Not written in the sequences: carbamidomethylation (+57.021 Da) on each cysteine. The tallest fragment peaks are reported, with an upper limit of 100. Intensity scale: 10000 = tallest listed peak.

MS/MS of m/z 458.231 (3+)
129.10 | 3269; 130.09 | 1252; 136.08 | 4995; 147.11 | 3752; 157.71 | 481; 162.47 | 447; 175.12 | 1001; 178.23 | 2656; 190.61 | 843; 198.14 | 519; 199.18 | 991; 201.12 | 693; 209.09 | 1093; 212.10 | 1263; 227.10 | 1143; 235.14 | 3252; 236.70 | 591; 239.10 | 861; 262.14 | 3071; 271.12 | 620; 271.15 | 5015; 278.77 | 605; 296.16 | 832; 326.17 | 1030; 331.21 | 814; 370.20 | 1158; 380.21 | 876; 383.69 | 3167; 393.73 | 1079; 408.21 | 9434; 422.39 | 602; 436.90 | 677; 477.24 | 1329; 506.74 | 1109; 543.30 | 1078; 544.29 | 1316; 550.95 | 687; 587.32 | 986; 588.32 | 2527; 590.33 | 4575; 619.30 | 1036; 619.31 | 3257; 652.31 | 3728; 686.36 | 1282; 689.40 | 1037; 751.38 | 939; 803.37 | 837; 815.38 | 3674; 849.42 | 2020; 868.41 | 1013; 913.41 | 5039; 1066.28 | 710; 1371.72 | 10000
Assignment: NRHPNFM[Oxidation]VVDK
Match probability: 0.99
PTMs: oxidation on M7
Chemical formula: C59H93N19O17S
Monoisotopic mass: 1371.6718 Da
Matched intensity: 39%
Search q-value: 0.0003
Order not fixed by the main ion series: N1-R2, P4-N5
Fragment ions: [(129.10, "y1-H2O"), (130.09, "y1-NH3"), (147.11, "y1"), (262.14, "y2"), (271.15, "b2"), (380.21, "a3"), (383.69, "b6++"), (408.21, "b3"), (436.90, "precursor-CH4SO+++"), (506.74, "b8++"), (619.31, "b5"), (849.42, "b7-CH4SO"), (913.41, "b7")]

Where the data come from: Species listed for the study: Spodoptera frugiperda and Trichoplusia ni. Protein digestion was performed with trypsin. Multiply charged fragments may be listed at their singly charged m/z, since the data were charge-deconvoluted.